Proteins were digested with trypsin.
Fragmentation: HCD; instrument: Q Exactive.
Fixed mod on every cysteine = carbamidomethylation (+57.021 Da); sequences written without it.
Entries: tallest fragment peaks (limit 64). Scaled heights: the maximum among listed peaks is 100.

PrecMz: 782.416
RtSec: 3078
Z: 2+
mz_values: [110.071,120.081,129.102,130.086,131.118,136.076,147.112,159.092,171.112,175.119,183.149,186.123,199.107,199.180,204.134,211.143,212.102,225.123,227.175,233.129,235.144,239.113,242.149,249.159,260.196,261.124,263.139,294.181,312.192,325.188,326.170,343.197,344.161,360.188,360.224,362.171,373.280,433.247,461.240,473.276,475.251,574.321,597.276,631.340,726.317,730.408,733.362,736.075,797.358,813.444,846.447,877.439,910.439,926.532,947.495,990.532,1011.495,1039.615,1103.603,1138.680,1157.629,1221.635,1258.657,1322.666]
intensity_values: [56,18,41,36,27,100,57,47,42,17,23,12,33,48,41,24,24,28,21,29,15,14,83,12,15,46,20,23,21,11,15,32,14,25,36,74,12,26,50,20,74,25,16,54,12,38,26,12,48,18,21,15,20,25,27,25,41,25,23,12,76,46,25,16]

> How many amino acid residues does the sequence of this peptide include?
13 amino acid residues.

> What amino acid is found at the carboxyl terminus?
R = arginine.

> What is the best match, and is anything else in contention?
LQTPLTLAEFM[+15.9949]QR, almost certain

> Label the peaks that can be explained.
120.08 (imm(F)); 175.12 (y1); 225.12 (b2-17); 242.15 (b2); 294.18 (internal TPL-18); 312.19 (internal TPL); 325.19 (b3-18); 326.17 (b3-17); 343.20 (b3); 461.24 (internal LAEF); 597.28 (y4); 726.32 (y5); 733.36 (y6-64); 797.36 (y6); 846.45 (y7-64); 910.44 (y7); 947.50 (y8-64); 1011.50 (y8); 1157.63 (y10-64); 1221.64 (y10); 1322.67 (y11)

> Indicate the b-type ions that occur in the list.
b2 and b3.

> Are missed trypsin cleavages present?
Count: 0.

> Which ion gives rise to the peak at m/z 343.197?
m/z 343.197 corresponds to b3, i.e. the first 3 residues (LQT), charge 1+.

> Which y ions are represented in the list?
y1, y4, y5, y6, y7, y8, y10 and y11.